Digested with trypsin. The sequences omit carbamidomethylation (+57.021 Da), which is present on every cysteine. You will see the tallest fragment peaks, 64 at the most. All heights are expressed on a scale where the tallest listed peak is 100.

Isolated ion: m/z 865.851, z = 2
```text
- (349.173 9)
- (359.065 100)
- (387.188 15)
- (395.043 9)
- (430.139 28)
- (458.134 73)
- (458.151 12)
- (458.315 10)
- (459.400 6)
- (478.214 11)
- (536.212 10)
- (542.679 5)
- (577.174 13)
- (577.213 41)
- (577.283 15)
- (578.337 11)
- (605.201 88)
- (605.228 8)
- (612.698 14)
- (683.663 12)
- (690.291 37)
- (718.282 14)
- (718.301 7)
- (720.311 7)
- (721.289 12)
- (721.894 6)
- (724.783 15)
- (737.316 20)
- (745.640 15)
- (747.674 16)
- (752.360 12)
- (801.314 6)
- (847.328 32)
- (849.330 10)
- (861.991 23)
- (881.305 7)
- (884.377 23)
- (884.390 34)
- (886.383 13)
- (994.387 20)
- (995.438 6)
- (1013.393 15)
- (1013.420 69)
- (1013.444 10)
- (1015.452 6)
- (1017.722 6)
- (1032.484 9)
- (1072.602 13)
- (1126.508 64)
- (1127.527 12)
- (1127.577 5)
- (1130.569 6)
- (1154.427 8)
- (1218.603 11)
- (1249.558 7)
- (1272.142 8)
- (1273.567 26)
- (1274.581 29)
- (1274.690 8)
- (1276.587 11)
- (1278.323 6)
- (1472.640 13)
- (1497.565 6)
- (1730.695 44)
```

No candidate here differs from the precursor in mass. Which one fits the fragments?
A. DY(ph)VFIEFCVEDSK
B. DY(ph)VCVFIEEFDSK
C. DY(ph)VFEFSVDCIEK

A, i.e. DY(ph)VFIEFCVEDSK.

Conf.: 0.99
Marked peaks: 349.17 -> y3, 359.07 -> b2, 430.14 -> a3, 458.13 -> b3, 478.21 -> y4, 577.28 -> y5, 605.20 -> b4, 690.29 -> a5, 718.28 -> b5, 737.32 -> y6, 847.33 -> b6, 884.38 -> y7, 994.39 -> b7, 1013.42 -> y8, 1126.51 -> y9, 1154.43 -> b8, 1273.57 -> y10, 1274.58 -> y10 isotope, 1497.57 -> b11, 1730.70 -> parent